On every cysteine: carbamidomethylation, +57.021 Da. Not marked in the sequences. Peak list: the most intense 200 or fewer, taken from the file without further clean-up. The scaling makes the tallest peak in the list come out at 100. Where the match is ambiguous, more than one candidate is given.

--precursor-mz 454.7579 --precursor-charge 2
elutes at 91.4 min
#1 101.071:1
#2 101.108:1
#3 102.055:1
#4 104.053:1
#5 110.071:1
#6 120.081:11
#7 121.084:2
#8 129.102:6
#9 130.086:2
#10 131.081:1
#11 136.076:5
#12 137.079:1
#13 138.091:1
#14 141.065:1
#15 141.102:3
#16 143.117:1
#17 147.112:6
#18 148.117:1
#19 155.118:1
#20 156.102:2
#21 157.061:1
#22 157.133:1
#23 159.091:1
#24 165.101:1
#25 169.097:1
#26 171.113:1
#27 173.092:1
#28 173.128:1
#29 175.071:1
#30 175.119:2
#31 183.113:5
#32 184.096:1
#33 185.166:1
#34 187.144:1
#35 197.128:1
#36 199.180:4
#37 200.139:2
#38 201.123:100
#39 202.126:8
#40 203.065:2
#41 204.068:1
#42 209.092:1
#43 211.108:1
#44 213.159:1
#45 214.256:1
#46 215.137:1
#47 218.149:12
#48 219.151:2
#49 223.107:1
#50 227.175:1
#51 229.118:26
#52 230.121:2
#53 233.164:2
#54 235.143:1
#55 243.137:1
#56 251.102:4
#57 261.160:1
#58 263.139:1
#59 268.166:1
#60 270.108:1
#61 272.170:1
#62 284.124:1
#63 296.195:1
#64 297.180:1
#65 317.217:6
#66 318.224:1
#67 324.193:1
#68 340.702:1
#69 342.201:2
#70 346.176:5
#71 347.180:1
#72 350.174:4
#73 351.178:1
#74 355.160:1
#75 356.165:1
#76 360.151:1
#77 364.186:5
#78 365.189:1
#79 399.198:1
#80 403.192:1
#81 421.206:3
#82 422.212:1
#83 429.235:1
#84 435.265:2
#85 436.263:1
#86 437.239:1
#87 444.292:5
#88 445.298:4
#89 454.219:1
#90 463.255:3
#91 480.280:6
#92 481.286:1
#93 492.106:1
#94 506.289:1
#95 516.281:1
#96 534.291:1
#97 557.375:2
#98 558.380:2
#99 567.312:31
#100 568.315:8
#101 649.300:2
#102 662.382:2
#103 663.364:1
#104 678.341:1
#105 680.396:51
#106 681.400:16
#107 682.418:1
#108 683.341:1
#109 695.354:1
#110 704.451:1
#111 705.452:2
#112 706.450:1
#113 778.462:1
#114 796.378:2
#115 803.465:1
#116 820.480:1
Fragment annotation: 147.11 (y1); 218.15 (y2); 317.22 (y3); 480.28 (y4); 567.31 (y5); 680.40 (y6); 340.70 (y6²⁺); 229.12 (b2); 342.20 (b3); 429.24 (b4); 129.10 (y1-H2O); 130.09 (y1-NH3); 200.14 (y2-H2O); 463.26 (y4-NH3); 662.38 (y6-H2O); 663.36 (y6-NH3); 211.11 (b2-H2O); 324.19 (b3-H2O); 201.12 (a2); 143.12 (internal VA-CO); 171.11 (internal VA); 199.18 (internal LL-CO); 223.11 (internal SY-CO); 227.18 (internal LL); 235.14 (internal YV-CO); 251.10 (internal SY); 263.14 (internal YV); 346.18 (internal LSY-H2O); 364.19 (internal LSY); 421.21 (internal SYVA); 101.11 (imm. K); 136.08 (imm. Y); 137.08 (imm. Y M+1); 148.12 (y1 M+1); 202.13 (a2 M+1); 219.15 (y2 M+1); 230.12 (b2 M+1); 318.22 (y3 M+1); 347.18 (internal LSY-H2O M+1); 365.19 (internal LSY M+1); 422.21 (internal SYVA M+1); 481.29 (y4 M+1); 568.32 (y5 M+1); 681.40 (y6 M+1)
Possible peptides:
1. DLLSYVAK (99%)
Chemical formula: C42H69N9O13
Error: -0.3 ppm
Explained intensity: 77%
Cleavages seen: 6 of 7
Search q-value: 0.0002
Precursor neutral mass: 907.501 Da
Residues whose order the peaks leave open: D1-L2

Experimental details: The proteins had been digested by trypsin. MS/MS on Orbitrap Exploris 480, fragmentation by HCD.